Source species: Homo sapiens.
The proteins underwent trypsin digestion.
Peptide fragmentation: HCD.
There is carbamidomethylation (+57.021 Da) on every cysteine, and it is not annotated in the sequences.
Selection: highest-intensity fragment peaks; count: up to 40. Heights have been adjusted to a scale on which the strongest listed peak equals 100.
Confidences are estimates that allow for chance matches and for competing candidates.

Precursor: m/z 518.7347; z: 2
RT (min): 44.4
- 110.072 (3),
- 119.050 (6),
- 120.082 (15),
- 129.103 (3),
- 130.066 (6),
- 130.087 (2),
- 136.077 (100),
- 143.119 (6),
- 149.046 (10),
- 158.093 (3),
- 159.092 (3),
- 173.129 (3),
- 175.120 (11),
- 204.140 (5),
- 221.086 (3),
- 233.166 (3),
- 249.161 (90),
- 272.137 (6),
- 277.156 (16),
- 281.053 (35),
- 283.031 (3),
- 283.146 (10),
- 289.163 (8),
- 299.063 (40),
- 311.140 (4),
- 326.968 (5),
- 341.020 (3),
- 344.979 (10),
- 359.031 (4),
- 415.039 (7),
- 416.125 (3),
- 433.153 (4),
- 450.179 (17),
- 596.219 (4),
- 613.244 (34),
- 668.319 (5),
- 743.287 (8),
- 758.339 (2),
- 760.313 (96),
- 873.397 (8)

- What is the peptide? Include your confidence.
  YLFYCN(+0.98)R, probability 99%

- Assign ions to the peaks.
  120.08,Imm-F
136.08,Imm-Y
158.09,y1-NH3+
175.12,y1+
249.16,a2+
272.14,y2-H2O+
277.16,b2+
283.15,int FY-CO
311.14,int FY
433.15,y3-NH3+
450.18,y3+
596.22,y4-NH3+
613.24,y4+
743.29,y5-NH3+
760.31,y5+
873.40,y6+

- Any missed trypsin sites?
  None present.

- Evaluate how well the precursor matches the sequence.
  The calculated m/z is 518.7315, so the error is +6.2 ppm.

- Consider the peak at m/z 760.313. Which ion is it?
  For m/z 760.313, the assignment is y5+: the last 5 residues (FYCNR), charge 1+.